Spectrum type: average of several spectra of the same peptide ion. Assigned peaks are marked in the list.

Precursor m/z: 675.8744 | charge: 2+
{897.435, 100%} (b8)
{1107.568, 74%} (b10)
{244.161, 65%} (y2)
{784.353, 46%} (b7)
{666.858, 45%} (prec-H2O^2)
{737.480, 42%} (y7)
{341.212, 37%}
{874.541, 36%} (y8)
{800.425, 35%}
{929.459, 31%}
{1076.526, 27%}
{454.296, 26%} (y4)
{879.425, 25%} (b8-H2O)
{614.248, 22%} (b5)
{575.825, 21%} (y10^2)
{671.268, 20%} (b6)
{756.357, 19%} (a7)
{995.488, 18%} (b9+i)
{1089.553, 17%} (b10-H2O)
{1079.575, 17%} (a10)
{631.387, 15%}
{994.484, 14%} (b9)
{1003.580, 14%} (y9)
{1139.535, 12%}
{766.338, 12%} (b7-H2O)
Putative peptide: EAFEHGLLPIPK
Confidence in the match: high
Formula: C64H99N15O17
Bonds covered: 9 of 11
Stretches of unproven order: E1-A2, P11-K12

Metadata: The origin of the sample is Zea mays. MS/MS fragmentation: CID.